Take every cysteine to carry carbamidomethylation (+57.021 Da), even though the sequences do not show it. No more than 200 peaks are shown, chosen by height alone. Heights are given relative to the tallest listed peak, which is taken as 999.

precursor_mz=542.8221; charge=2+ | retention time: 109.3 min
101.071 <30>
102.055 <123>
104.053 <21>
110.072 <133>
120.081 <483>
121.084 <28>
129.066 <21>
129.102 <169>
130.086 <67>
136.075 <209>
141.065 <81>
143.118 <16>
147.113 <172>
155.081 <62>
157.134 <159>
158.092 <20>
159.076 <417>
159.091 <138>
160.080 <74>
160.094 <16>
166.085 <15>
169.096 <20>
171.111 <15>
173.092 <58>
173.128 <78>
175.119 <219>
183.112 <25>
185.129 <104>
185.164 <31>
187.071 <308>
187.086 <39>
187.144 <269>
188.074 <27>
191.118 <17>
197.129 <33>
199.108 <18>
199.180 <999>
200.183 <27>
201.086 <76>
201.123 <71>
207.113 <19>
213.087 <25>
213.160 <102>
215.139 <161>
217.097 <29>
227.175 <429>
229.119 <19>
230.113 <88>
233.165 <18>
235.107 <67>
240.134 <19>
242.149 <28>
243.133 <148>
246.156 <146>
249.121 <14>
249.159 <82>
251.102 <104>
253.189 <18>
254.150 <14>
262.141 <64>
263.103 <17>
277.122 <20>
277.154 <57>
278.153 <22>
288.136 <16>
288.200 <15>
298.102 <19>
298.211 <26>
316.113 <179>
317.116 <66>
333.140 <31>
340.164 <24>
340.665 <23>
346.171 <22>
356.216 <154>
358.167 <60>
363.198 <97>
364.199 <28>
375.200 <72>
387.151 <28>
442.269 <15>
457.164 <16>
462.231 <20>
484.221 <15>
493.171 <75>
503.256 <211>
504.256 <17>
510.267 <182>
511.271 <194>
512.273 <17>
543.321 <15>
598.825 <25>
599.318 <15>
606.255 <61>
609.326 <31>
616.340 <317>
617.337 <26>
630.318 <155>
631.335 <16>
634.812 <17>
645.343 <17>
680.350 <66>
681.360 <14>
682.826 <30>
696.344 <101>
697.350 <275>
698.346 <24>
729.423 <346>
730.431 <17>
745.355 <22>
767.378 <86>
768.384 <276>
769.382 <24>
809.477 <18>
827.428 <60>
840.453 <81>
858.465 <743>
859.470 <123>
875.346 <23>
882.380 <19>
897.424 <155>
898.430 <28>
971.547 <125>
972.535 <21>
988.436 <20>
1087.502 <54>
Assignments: 175.119 [y1 +R], 246.156 [y2 +A], 375.200 [y3 +E], 503.256 [y4 +Q], 616.340 [y5 +L], 729.423 [y6 +L], 858.465 [y7 +E], 971.547 [y8 +L], 227.175 [b2 +LL], 356.216 [b3 +E], 158.092 [y1-17], 358.167 [y3-17], 599.318 [y5-17], 840.453 [y7-18], 199.180 [a2], 101.071 [imm Q], 102.055 [imm E], 200.183 [a2 M+1], 504.256 [y4 M+1], 617.337 [y5 M+1], 730.431 [y6 M+1], 859.470 [y7 M+1]
Likeliest peptide: LLELLQEAR, firm
Mods: none | Calculated monoisotopic mass: 1083.6288 Da | Mass error: +0.8 ppm | Share of listed intensity explained: 37% | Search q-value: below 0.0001 | Organism: Homo sapiens | Precursor neutral mass: 1083.630 Da | Order not shown by the fragments: none
Apparently also in the isolation window: DAEAWFTSR (2+), giving 187.071 [b2], 316.113 [b3], 363.198 [y3], 387.151 [b4], 510.267 [y4], 696.344 [y5], 767.378 [y6]

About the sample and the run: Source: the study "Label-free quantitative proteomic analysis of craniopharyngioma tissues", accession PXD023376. This sample is of Homo sapiens origin. Experimental condition: material: tumor tissue; clinical group: papillary craniopharyngioma. Peptides were produced with trypsin as the protease. Instrument = Q Exactive Plus; fragmentation = HCD.